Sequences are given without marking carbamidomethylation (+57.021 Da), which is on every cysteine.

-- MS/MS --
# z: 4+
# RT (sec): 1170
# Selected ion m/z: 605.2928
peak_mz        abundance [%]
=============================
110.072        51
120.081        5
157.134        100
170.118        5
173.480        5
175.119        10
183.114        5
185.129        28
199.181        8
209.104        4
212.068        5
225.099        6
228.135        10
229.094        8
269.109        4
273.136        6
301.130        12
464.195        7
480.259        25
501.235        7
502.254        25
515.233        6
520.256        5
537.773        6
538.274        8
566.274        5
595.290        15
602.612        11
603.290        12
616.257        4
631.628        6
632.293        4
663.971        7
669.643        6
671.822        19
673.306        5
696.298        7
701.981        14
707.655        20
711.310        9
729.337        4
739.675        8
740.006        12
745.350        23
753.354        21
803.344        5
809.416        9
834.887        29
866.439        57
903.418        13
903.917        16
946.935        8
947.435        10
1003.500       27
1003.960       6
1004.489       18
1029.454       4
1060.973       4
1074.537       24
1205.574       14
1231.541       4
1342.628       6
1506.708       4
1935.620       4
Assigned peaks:
ion	m/z
y1 +R	175.119
y4 +FAS	480.259
y5 +D	595.290
y6 +K(hib)	809.416
y7 +G	866.439
y8 +H	1003.500
y8^2	502.254
y9 +A	1074.537
y9^2	537.773
y10 +M	1205.574
y10^2	603.290
y11 +H	1342.628
y11^2	671.822
y12^2 +Y	753.354
y13^2 +Y	834.887
y14^2 +H	903.418
y14^3	602.612
y15^2 +S	946.935
y15^3	631.628
y16^2 +N	1003.960
y16^3	669.643
y17^2 +N	1060.973
y17^3	707.655
y18^3 +L	745.350
b2 +AL	185.129
b15-17^2	903.917
a2	157.134
internal AH	209.104
internal SH	225.099
internal LN	228.135
internal NN	229.094
internal HM	269.109
internal HY-28	273.136
internal HY	301.130
internal HYY	464.195
Imm-H	110.072
Imm-F	120.081
y15^2 M+1	947.435
Ranked matches:
#1 ALLNNSHYYHMAHGK(hib)DFASR | strong
Monoisotopic mass: 2417.1335 Da
Matched intensity: 80%
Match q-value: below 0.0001
From protein: Dihydrolipoyl dehydrogenase, mitochondrial (Dld, O08749)
Organism: Mus musculus
Measured neutral mass: 2417.142 Da
Residues the ladder does not order: A1-L2, F17-S19

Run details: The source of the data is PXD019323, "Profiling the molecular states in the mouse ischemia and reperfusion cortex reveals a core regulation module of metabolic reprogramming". The biological source of the sample is Mus musculus. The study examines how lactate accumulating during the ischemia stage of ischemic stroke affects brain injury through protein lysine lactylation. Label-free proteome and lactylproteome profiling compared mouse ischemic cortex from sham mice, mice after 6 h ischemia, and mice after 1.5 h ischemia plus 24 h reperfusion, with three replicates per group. Brain tissue lysed in 8 M urea, reduced, alkylated, trypsin digested; lactylpeptides enriched with pan anti-lactyllysine antibody beads; nanoLC (EASY-nLC 1000, 15 cm C18) on Q Exactive Plus, DDA top 12. Proteolysis was carried out with trypsin. For these measurements the instrument was Q Exactive Plus and fragmentation was done by HCD.